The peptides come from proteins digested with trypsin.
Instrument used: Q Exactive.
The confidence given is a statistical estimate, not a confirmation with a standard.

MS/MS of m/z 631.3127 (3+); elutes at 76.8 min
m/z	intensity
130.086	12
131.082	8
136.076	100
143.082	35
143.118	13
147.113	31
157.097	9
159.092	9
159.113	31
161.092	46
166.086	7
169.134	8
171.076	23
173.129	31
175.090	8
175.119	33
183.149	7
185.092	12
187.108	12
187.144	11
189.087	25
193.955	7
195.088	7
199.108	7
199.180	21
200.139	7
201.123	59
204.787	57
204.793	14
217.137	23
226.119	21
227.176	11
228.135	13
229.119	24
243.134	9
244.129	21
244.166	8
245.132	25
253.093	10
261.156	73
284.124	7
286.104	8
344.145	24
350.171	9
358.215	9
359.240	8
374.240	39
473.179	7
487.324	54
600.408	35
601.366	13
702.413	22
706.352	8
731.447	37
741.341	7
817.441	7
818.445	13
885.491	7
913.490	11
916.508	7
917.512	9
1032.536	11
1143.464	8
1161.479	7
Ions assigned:
| m/z | ion |
|---|---|
| 147.113 | y1 +K |
| 261.156 | y2 +N |
| 131.082 | y2^2 |
| 374.240 | y3 +L |
| 487.324 | y4 +L |
| 244.166 | y4^2 |
| 600.408 | y5 +I |
| 731.447 | y6 +M |
| 189.087 | b2 +ST |
| 1161.479 | b11 |
| 130.086 | y1-17 |
| 244.129 | y2-17 |
| 171.076 | b2-18 |
| 286.104 | b3-18 |
| 1143.464 | b11-18 |
| 161.092 | a2 |
| 195.088 | int(GH) |
| 199.180 | int(IL-28) |
| 200.139 | int(LN-28) |
| 201.123 | int(DL-28) |
| 217.137 | int(MI-28) |
| 227.176 | int(IL) |
| 228.135 | int(LN) |
| 229.119 | int(DL) |
| 245.132 | int(MI) |
| 253.093 | int(HD) |
| 358.215 | int(MIL) |
| 473.179 | int(DYGH) |
| 136.076 | Imm-Y |
Top candidate: STDYGHDLNSAMILLNK (good, 90%)
Mods: none
Chemical formula: C81H130N22O28S
Error: +0.9 ppm
Backbone bonds with an ion: 7 of 16
Specificity: one end was not made by the enzyme